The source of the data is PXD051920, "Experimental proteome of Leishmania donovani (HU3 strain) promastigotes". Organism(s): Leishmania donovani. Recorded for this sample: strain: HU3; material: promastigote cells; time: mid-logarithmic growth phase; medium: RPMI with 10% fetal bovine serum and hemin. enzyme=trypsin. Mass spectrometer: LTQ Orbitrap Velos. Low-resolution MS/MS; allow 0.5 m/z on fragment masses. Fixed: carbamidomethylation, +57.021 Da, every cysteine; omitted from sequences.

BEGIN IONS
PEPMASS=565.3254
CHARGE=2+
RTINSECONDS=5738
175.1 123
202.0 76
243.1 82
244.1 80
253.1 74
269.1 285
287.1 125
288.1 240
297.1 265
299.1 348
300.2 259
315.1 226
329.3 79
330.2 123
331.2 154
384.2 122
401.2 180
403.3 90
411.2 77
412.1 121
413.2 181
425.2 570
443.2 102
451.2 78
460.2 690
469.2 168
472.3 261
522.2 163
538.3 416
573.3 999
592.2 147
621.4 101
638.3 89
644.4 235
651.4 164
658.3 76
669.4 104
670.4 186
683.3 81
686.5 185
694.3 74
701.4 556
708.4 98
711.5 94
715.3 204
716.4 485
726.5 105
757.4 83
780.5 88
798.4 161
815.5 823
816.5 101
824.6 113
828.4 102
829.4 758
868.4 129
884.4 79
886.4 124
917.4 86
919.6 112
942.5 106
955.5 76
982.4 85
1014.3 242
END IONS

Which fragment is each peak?
175.1 [y1], 202.0 [b3], 287.1 [a4], 288.1 [y2], 297.1 [b4-H2O], 315.1 [b4], 384.2 [y3-NH3], 401.2 [y3], 411.2 [b5-H2O], 412.1 [b5-NH3], 469.2 [b6-NH3], 472.3 [y4], 573.3 [y5], 644.4 [y6], 658.3 [b8], 683.3 [y7-H2O], 701.4 [y7], 798.4 [y8-NH3], 815.5 [y8], 816.5 [y8 13C], 955.5 [b11]

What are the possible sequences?
GGSINGATALLR [confident]

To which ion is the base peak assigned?
m/z 573.3 is y5: the last 5 residues (TALLR), charge 1+.

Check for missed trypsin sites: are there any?
No, none.

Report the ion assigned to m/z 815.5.
The signal at m/z 815.5 is annotated y8: the last 8 residues (NGATALLR), charge 1+.

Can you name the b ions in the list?
b3, b4, b8 and b11.